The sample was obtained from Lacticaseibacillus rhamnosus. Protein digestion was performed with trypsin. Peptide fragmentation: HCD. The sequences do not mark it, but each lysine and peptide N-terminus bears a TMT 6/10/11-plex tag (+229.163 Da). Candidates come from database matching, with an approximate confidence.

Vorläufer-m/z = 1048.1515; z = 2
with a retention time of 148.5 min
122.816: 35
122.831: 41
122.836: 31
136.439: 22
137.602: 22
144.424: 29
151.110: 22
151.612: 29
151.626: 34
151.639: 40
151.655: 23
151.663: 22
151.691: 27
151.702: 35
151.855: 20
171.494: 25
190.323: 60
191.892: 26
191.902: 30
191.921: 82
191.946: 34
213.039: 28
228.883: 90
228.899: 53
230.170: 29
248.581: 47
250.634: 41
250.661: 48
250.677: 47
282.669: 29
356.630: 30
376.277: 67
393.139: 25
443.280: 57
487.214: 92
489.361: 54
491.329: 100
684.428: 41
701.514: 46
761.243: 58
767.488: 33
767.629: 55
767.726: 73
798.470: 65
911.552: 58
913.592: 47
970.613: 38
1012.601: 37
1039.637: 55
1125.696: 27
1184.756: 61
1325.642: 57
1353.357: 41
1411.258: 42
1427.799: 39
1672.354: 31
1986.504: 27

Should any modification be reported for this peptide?
Nope.

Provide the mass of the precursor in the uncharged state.
That works out to 2094.288 Da: (m/z − 1.00728) × 2.

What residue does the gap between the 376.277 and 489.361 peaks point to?
Spacing 113.084 -> leucine or isoleucine (L/I), residue mass 113.084.

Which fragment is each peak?
376.277 y1 | 489.361 y2 | 701.514 y4 | 913.592 y6 | 970.613 y7 | 1184.756 y9 | 443.280 b2 | 684.428 b4 | 798.470 b5 | 911.552 b6 | 1012.601 b7 | 1125.696 b8 | 1039.637 prec-NH3²⁺ | 230.170 cleaved tag

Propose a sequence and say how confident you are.
NVLQNITLGPDLVLK - 99%

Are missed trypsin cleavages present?
No site was missed.

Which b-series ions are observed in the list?
b2, b4, b5, b6, b7 and b8.

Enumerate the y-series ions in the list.
y1, y2, y4, y6, y7 and y9.

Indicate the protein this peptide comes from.
Amino acid ABC transporter ATP-binding protein (BWR10_09610, A0AAX0K290), residues 95 to 109 (other genes whose proteins hold it: 1).